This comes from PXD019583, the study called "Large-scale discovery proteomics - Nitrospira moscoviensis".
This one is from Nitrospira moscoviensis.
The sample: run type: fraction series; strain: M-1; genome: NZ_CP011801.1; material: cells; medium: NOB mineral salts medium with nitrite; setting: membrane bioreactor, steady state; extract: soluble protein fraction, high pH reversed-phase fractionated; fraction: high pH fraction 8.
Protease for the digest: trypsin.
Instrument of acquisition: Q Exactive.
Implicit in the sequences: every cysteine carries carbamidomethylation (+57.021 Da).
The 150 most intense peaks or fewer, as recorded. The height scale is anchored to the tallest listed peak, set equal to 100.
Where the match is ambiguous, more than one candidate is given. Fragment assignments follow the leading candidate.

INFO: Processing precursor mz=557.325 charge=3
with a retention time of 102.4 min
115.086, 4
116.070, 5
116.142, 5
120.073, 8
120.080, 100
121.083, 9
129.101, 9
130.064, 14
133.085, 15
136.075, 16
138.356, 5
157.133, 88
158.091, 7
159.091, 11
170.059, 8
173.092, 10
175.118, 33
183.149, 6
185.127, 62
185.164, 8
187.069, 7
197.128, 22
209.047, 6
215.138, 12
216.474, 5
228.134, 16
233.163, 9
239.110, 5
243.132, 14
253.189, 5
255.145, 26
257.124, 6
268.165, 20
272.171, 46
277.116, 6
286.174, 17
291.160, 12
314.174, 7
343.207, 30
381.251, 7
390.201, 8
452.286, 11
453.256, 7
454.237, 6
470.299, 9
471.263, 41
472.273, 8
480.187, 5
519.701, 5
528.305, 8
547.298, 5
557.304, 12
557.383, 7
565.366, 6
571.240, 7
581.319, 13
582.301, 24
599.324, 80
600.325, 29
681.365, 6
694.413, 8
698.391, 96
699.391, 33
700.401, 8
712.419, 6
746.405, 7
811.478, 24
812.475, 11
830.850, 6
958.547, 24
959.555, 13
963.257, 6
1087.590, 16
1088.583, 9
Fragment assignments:
ion	m/z
immonium F	120.080
y6	698.391
a2	157.133
y5	599.324
b2	185.127
y2	272.171
y4	471.263
y6 13C	699.391
y1	175.118
y3	343.207
y5 13C	600.325
y2-NH3	255.145
y5-NH3	582.301
y8	958.547
y7	811.478
int. LT-H2O	197.128
int. LTA-H2O	268.165
int. LTA	286.174
y9	1087.590
int. VQ	228.134
int. LE	243.132
y8 13C	959.555
int. LT	215.138
b5-H2O	452.286
y7 13C	812.475
int. TA	173.092
immonium F 13C	121.083
b5	470.299
b7-H2O	694.413
int. LEF	390.201
y6 13C2	700.401
y1-NH3	158.091
b4-H2O	381.251
y4-H2O	453.256
y4-NH3	454.237
y6-NH3	681.365
b6-H2O	565.366
int. QQ	257.124
int. EF	277.116
b7	712.419
Leading candidate: ALLTALEFIVQQAPR
Certainty: high, 95%
Alternative assignments: none
Modified residues: none | Elemental formula: C77H128N20O21 | Calculated monoisotopic mass: 1668.9563 Da | Cleavages seen: 11 of 14 | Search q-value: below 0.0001 | Precursor neutral mass: 1668.953 Da